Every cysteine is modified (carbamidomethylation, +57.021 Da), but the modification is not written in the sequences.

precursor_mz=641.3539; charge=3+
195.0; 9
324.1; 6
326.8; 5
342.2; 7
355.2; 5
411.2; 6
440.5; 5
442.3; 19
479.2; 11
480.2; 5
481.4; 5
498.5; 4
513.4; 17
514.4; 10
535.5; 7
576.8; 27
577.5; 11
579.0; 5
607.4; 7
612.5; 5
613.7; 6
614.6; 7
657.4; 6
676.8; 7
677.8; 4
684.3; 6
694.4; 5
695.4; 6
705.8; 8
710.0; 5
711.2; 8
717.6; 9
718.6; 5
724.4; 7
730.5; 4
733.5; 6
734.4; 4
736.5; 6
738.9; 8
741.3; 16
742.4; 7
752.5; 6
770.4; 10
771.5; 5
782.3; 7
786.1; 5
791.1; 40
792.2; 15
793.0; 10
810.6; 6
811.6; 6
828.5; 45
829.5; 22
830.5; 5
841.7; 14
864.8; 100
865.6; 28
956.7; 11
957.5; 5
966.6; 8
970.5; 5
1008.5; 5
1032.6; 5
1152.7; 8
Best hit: GHFS[+27.9949]ISIPVKSDIAPVAR
Posterior probability: 0.80
Not ruled out: GHFSIS[+27.9949]IPVKSDIAPVAR (confidence 0.10)
From protein: Alpha-2-macroglobulin (A2M, P01023)
Fragment assignments, taking the likeliest candidate: 342.2 -> b3 | 442.3 -> y4 | 479.2 -> y9^2 | 513.4 -> y5 | 576.8 -> y11^2 or y16^3 | 657.4 -> b6 | 733.5 -> y14^2 | 741.3 -> y7 or b14^2 | 752.5 -> b7-H2O | 770.4 -> b7 | 771.5 -> b7+i | 791.1 -> y15^2 | 810.6 -> y8-H2O | 828.5 -> y8 | 829.5 -> y8+i | 864.8 -> y16^2 | 956.7 -> y9 | 957.5 -> y9+i | 966.6 -> b9 | 1152.7 -> y11

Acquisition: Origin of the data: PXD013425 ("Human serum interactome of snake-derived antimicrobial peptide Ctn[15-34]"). Derived from Homo sapiens. Digestion of the proteins employed trypsin. MS/MS on LTQ Orbitrap Velos, fragmentation by CID. Expect fragment mass errors of up to 0.5 m/z.